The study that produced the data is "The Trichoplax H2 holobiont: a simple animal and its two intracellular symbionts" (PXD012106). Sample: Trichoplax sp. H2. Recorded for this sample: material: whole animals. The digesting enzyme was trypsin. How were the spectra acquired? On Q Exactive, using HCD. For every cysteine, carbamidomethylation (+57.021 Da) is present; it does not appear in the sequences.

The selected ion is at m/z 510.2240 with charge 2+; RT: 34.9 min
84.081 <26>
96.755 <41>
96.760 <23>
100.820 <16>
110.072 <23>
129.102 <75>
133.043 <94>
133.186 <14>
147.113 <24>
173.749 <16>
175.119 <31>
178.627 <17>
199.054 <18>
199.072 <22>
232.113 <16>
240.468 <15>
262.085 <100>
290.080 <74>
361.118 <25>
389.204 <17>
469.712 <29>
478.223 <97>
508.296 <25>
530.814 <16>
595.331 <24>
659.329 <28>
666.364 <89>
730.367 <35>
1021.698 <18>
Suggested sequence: CEASHLM(ox)R
Posterior probability: 90%
PTMs: oxidation on M7 | Molecular formula: C39H66N14O14S2 | Monoisotopic mass: 1018.4324 Da | Precursor mass error: +1.0 ppm | Explained intensity: 61% | Bonds covered: 3 of 7 | Protein match: Large ribosomal subunit protein eL24 (TRIADDRAFT_63955, B3RY96) | Protein positions: 36-43
Matched peaks: a2 = 262.085, precursor-64^2+ = 478.223, a1 = 133.043, y6-64 = 666.364, b2 = 290.080, y6 = 730.367, y1 = 175.119, y5 = 659.329, b3 = 361.118, y4-64 = 508.296, y5-64 = 595.331, imm. H = 110.072